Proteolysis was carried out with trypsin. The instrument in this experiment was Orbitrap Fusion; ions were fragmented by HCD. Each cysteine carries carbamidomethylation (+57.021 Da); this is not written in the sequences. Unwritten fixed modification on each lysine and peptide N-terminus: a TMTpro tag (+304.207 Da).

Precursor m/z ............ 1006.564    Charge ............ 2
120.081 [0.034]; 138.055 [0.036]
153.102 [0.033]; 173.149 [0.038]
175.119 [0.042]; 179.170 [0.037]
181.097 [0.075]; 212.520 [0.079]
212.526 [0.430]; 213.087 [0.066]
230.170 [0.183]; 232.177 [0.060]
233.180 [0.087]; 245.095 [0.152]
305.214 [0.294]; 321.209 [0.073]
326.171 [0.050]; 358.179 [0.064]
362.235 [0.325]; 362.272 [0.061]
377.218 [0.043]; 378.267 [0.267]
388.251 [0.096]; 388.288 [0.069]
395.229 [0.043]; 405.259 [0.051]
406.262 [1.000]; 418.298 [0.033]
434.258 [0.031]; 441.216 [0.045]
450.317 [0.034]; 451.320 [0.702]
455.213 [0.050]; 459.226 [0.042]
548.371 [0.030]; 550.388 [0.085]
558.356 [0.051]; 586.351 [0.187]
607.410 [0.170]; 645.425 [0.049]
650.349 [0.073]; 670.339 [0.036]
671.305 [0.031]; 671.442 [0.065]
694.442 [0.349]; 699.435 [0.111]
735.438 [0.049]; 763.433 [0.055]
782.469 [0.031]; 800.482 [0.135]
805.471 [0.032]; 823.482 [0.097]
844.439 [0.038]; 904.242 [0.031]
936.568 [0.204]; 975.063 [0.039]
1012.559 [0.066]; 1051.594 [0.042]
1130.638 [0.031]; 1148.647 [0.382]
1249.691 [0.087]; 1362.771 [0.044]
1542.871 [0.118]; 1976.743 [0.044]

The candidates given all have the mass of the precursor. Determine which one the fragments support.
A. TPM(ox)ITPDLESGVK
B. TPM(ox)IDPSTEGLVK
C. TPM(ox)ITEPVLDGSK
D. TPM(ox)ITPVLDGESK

Final answer: A, TPM(ox)ITPDLESGVK. Looking at matched b and y ions, we get 13 for A, 7 for B, 8 for C and 8 for D.

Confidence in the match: very strong, 99%
Assigned peaks: 213.087 int(PD), 245.095 int(PM(ox)), 305.214 intact tag, 326.171 int(PDL), 358.179 int(PM(ox)I), 378.267 a1, 406.262 b1, 451.320 y1, 455.213 int(PDLE), 459.226 int(PM(ox)IT), 550.388 y2, 586.351 b3-CH4SO, 607.410 y3, 650.349 b3, 671.305 int(PM(ox)ITPD), 694.442 y4, 699.435 b4-CH4SO, 735.438 a4, 763.433 b4, 800.482 b5-CH4SO, 805.471 y5-H2O, 823.482 y5, 936.568 y6, 1012.559 b7-CH4SO, 1051.594 y7, 1130.638 y8-H2O, 1148.647 y8, 1249.691 y9, 1362.771 y10, 1542.871 y12-CH4SO